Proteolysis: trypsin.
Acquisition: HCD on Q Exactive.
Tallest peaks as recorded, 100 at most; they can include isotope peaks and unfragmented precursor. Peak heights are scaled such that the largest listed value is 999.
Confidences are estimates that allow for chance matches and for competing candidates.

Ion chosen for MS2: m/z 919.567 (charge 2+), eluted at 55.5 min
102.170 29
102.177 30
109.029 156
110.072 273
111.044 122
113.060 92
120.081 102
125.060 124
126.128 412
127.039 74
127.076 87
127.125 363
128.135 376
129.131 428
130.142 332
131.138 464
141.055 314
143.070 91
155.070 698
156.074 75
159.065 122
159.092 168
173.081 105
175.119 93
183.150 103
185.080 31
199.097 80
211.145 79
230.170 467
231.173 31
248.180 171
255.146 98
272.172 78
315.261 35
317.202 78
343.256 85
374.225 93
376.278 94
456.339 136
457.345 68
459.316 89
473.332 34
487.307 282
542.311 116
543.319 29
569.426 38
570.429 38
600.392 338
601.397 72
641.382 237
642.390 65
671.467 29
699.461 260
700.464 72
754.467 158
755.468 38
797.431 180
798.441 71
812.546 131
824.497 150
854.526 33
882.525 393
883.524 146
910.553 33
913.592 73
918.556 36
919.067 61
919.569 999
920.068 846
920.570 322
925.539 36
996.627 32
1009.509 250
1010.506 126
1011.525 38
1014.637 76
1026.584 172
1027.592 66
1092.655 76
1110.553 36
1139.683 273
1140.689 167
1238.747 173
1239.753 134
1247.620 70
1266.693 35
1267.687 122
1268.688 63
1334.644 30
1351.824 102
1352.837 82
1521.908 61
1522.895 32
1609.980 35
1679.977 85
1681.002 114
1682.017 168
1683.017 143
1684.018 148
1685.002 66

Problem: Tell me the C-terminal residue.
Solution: That is arginine (R).

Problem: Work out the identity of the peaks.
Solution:
ion	m/z
precursor++	919.569
precursor++ 13C	920.068
whole tag	230.170
reporter	131.138
reporter	129.131
reporter	126.128
reporter	128.135
reporter	127.125
b(4)	600.392
reporter	130.142
precursor++ 13C2	920.570
b(3)	487.307
y(11)	1139.683
b(5)	699.461
y(12)	1238.747
y(10)	1026.584
y(11) 13C	1140.689
y(8)	824.497
y(12) 13C	1239.753
b(6)	812.546
y(13)	1351.824
y(2)-NH3	255.146
b(2)	374.225
y(1)	175.119
a(3)	459.316
y(13) 13C	1352.837
y(2)	272.172
b(1)	317.202
b(8)	1014.637
b(7)	913.592
b(4) 13C	601.397
b(5) 13C	700.464
y(10) 13C	1027.592
y(9)	925.539
precursor-H2O++	910.553
b(8)-H2O	996.627
whole tag 13C	231.173
a(5)	671.467

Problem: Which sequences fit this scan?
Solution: (tmt)-SGLLVLTTPLASLAPR
Confidence in the match: 99%